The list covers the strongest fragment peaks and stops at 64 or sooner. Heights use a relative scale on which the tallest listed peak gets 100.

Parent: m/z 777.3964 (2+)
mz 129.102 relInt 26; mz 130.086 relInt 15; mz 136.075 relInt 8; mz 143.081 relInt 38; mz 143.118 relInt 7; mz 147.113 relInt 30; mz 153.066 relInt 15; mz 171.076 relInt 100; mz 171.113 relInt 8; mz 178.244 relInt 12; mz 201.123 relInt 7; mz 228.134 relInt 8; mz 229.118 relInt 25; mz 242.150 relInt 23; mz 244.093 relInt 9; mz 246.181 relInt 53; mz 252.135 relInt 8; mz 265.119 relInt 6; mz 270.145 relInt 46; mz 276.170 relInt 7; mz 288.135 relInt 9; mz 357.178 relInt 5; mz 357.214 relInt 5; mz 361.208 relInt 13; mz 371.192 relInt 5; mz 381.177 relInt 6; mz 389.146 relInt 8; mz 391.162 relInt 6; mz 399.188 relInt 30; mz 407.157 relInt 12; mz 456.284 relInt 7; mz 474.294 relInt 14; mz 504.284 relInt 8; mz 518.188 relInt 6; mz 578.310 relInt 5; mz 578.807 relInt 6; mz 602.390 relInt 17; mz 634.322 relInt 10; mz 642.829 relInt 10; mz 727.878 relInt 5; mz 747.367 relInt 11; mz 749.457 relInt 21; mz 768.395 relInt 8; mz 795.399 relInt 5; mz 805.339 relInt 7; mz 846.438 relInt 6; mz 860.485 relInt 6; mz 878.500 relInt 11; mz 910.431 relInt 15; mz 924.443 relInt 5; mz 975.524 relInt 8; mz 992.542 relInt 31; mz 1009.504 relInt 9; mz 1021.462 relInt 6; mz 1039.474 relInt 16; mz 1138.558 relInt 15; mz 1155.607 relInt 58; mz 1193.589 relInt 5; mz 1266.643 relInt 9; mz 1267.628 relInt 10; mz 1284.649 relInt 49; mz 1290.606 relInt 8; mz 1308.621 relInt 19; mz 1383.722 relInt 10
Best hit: [Acetyl]-GAVEYNEFKLDVK 0.85
Elemental formula: C71H108N16O23 | Calculated mass: 1552.7773 Da | Error: +0.6 ppm | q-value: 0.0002 | Stretches of unproven order: none
Annotation:
m/z 129.102: y1-H2O
m/z 130.086: y1-NH3
m/z 136.075: imm. Y
m/z 143.081: a2
m/z 143.118: int. AV-CO
m/z 147.113: y1
m/z 153.066: b2-H2O
m/z 171.076: b2
m/z 171.113: int. AV
m/z 201.123: int. VE-CO
m/z 229.118: int. VE
m/z 242.150: a3
m/z 244.093: int. NE
m/z 246.181: y2
m/z 252.135: b3-H2O
m/z 270.145: b3
m/z 276.170: int. FK
m/z 357.214: int. KLD
m/z 361.208: y3
m/z 371.192: a4
m/z 381.177: b4-H2O
m/z 389.146: int. EYN-H2O
m/z 391.162: int. NEF
m/z 399.188: b4
m/z 407.157: int. EYN
m/z 456.284: y4-H2O
m/z 474.294: y4
m/z 504.284: int. FKLD
m/z 578.310: y9(2+)
m/z 578.807: y9(2+) isotope
m/z 602.390: y5
m/z 634.322: y10-NH3(2+)
m/z 642.829: y10(2+)
m/z 727.878: y12(2+)
m/z 749.457: y6
m/z 768.395: prec-H2O(2+)
m/z 805.339: b7
m/z 860.485: y7-H2O
m/z 878.500: y7
m/z 975.524: y8-NH3
m/z 992.542: y8
m/z 1155.607: y9
m/z 1193.589: b10
m/z 1266.643: y10-H2O
m/z 1267.628: y10-NH3
m/z 1284.649: y10
m/z 1290.606: b11-H2O
m/z 1308.621: b11
m/z 1383.722: y11

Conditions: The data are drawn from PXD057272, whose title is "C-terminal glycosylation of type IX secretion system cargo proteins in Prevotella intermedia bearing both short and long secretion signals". This sample is of Prevotella intermedia ATCC 25611 = DSM 20706 origin. The sample: strain: ATCC 25611; medium: brain-heart infusion and tryptic soy broth with hemin, vitamin K and cysteine; time: 24 h growth. The peptides come from proteins digested with trypsin. Instrument | Orbitrap Fusion Lumos.